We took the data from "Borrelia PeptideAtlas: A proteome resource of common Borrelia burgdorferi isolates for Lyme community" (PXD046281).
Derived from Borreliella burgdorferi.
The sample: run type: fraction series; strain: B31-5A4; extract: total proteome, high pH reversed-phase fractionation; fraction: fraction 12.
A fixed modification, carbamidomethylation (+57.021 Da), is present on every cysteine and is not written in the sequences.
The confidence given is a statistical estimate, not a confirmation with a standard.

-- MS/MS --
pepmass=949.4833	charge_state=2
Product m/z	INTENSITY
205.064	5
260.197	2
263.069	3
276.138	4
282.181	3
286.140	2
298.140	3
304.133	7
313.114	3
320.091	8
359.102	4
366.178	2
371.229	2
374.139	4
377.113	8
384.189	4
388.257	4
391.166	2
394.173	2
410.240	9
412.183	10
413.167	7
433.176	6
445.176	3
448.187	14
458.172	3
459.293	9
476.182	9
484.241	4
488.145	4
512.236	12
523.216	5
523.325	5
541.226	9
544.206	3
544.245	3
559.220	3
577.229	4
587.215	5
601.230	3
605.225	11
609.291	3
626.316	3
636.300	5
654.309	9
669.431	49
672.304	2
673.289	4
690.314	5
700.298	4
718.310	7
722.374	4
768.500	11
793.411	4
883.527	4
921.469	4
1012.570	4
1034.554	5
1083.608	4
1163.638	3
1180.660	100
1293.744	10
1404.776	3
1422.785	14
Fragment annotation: y2 +LK 260.197, y3 +Q 388.257, y4 +A 459.293, y6 +PI 669.431, y7 +V 768.500, y8 +D 883.527, y9 +E 1012.570, y10 +A 1083.608, y11 +P 1180.660, y12 +I 1293.744, y13 +E 1422.785, b3 +GDM[+15.9949] 320.091, b4 +G 377.113, b5 +V 476.182, b6 +E 605.225, b7 +I 718.310, y3-NH3 371.229, y11-NH3 1163.638, y13-H2O 1404.776, b4-CH4SO 313.114, b4-H2O 359.102, b5-CH4SO 412.183, b5-H2O 458.172, b6-CH4SO 541.226, b6-H2O 587.215, b7-CH4SO 654.309, b7-H2O 700.298, a5 448.187, a6 577.229, a7 690.314, internal-M[+15.9949]G 205.064, internal-DM[+15.9949] 263.069, internal-IPA 282.181, internal-GVE 286.140, internal-PAE 298.140, internal-M[+15.9949]GV 304.133, internal-PIAQ 410.240, internal-PAED 413.167, internal-M[+15.9949]GVE 433.176, internal-PAEDV 512.236, internal-PIAQL 523.325, internal-PAEDVP 609.291
Best match: GDM[+15.9949]GVEIPAEDVPIAQLK
Probability correct: 99%
Mods: oxidation on M3; Chemical formula: C82H136N20O29S; Cleavages seen: 13 of 17; Residues whose order the peaks leave open: G1-M3, P13-I14, L17-K18